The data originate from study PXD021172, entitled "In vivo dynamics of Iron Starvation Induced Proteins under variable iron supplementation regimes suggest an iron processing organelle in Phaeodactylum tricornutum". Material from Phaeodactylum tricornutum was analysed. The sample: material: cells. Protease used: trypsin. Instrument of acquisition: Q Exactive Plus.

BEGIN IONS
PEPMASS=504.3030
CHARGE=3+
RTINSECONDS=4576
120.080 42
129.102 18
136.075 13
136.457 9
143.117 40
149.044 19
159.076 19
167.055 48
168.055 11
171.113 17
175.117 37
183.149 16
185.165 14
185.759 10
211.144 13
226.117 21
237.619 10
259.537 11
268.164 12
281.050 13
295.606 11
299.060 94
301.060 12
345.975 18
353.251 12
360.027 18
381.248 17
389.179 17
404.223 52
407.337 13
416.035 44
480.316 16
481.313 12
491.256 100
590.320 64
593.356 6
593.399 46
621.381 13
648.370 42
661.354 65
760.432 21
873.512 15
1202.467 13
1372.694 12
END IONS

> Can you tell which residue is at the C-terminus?
Arginine, i.e. R.

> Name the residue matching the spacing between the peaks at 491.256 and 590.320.
For a gap of 99.064, the match is valine (V), with residue mass 99.068.

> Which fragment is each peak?
491.256: y5, 661.354: y7, 590.320: y6, 404.223: y4, 593.399: internal PLGIVL, 175.117: y1, 760.432: y8, 159.076: b2, 381.248: internal PLGI, 480.316: internal PLGIV, 873.512: y9, 268.164: internal PLG, 237.619: y5-NH3++

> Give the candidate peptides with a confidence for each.
ASPLGIVLVAVSGTAR
Conf.: confident, 99%

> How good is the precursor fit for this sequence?
The calculated value is m/z 504.3032, and the resulting error is -0.5 ppm.

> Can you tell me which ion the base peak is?
The peak at m/z 491.256 is assigned to y5, which represents the last 5 residues (SGTAR), charge 1+.

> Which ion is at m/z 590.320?
m/z 590.320, ion y6, the last 6 residues (VSGTAR), charge 1+.